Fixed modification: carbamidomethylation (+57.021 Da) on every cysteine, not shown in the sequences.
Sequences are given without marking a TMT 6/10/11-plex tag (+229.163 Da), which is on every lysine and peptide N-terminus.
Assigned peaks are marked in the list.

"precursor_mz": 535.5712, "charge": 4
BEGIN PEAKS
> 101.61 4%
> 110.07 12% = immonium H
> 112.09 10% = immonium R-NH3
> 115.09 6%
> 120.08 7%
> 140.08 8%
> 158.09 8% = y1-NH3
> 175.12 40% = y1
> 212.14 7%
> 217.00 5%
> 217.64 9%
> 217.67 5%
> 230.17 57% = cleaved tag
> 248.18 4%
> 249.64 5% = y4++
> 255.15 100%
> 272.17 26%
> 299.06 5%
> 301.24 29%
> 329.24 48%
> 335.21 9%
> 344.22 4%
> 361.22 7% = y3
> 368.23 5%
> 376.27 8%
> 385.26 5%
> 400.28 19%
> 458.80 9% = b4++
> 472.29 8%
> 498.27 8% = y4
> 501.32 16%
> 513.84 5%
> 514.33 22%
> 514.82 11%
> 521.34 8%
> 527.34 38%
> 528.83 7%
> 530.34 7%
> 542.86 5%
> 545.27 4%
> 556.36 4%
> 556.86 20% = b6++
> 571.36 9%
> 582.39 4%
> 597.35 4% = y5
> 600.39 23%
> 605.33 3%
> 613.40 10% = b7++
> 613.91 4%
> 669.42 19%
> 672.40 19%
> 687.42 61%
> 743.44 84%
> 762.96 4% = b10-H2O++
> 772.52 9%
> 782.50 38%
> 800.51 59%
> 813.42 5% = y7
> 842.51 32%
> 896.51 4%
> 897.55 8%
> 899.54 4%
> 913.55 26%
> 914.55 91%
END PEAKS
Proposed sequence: KELSPVLTSEVHSVR (90%)
Molecular formula: C89[13C]8H165N23[15N]2O28; Precursor error: +4.3 ppm; Matched intensity: 17%; Bond coverage: 8 of 14; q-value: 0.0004; Precursor neutral mass: 2138.256 Da; Order not fixed by the main ion series: K1-S4, P5-V6, S9-E10, S13-V14
Looks chimeric with: VATVSLPR [z=2] - y2 at 272.17; y3 at 385.26; b2 at 400.28; y4 at 472.29; b3 at 501.32; y5 at 571.36; b4 at 600.39; y6 at 672.40; b5 at 687.42; y7 at 743.44; b6 at 800.51

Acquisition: The sample was sourced from Rattus norvegicus. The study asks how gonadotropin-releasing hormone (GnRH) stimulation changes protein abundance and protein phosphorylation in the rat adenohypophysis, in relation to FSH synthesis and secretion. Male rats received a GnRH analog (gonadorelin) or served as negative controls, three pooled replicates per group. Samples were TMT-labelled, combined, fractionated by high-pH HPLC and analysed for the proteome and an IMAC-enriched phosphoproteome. Conditions of this sample: material: adenohypophysis; multiplexed conditions: negative control and GnRH (gonadorelin) treated. Enzyme used for proteolysis: trypsin. The instrument in this experiment was Q Exactive HF; ions were fragmented by HCD.